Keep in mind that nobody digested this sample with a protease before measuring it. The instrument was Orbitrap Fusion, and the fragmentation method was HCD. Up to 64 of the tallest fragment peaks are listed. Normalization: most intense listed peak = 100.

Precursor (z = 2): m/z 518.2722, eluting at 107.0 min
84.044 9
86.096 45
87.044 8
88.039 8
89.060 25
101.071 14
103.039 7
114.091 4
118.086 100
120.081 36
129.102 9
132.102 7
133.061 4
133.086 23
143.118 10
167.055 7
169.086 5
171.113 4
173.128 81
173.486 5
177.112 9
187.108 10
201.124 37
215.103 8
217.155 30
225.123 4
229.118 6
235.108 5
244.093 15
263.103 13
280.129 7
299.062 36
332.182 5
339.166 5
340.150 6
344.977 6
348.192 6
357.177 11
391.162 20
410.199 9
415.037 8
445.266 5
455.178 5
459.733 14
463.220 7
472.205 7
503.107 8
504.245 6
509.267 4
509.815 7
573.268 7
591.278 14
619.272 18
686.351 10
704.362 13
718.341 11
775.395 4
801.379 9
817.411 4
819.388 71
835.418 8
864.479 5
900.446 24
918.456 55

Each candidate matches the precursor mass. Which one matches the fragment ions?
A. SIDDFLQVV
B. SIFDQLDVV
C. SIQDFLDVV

Candidate B. b and y ion matches: 6 for A, 12 for B and 10 for C.

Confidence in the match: 99%
Peaks accounted for:
* 84.044 = immonium Q-NH3
* 86.096 = immonium L/I
* 88.039 = immonium D
* 101.071 = immonium Q
* 118.086 = y(1)
* 120.081 = immonium F
* 173.128 = a(2)
* 187.108 = internal DV-CO
* 201.124 = b(2)
* 215.103 = internal DV
* 217.155 = y(2)
* 229.118 = internal LD
* 235.108 = internal FD-CO
* 244.093 = internal DQ
* 263.103 = internal FD
* 332.182 = y(3)
* 348.192 = b(3)
* 357.177 = internal DQL
* 391.162 = internal FDQ
* 445.266 = y(4)
* 463.220 = b(4)
* 472.205 = internal DQLD
* 504.245 = internal IFDQ
* 509.267 = prec-H2O++
* 573.268 = b(5)-H2O
* 591.278 = b(5)
* 686.351 = b(6)-H2O
* 704.362 = b(6)
* 801.379 = b(7)-H2O
* 817.411 = y(7)-H2O
* 819.388 = b(7)
* 835.418 = y(7)
* 900.446 = b(8)-H2O
* 918.456 = b(8)